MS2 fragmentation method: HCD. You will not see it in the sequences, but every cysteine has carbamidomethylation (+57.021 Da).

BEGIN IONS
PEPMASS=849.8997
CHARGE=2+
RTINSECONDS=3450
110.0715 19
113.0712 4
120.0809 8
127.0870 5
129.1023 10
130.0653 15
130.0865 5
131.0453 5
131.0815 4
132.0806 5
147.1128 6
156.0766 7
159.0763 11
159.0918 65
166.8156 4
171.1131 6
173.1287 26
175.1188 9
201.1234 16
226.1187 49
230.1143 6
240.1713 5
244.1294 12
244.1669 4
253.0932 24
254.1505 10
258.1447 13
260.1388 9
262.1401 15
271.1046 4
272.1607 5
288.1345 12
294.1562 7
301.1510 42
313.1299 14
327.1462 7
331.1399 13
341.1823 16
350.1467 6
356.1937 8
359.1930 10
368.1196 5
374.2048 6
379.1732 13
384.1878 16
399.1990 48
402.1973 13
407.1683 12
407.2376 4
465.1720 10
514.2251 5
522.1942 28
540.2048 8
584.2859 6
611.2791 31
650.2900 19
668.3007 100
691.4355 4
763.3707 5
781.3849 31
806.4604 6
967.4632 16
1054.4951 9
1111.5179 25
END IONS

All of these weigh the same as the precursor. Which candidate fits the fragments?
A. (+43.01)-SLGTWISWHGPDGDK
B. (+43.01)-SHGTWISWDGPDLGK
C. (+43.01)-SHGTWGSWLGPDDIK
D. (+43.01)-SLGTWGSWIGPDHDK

Option D. Matching b and y ions: 7 for A, 2 for B, 2 for C and 14 for D.

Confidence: very strong
Matched peaks:
y6: 668.3007
immonium W: 159.0918
b2-H2O: 226.1187
y3: 399.1990
b3: 301.1510
y7: 781.3849
y5: 611.2791
y10: 1111.5179
int(DH): 253.0932
y6-H2O: 650.2900
immonium H: 110.0715
b4-H2O: 384.1878
y8: 967.4632
y2: 262.1401
int(WGS-H2O): 313.1299
b4: 402.1973
int(WGS): 331.1399
int(TW): 288.1345
b2: 244.1294
int(GPDH): 407.1683
int(GT): 159.0763
int(PDHD): 465.1720
int(LGT-H2O): 254.1505
y1-H2O: 129.1023
y9: 1054.4951
int(TW-CO): 260.1388
y1: 147.1128
int(LG): 171.1131
a4: 374.2048
int(PDH): 350.1467
y1-NH3: 130.0865
y4: 514.2251
int(LGT): 272.1607
y7-H2O: 763.3707
b1: 131.0453
int(DHD): 368.1196
int(GT-CO): 131.0815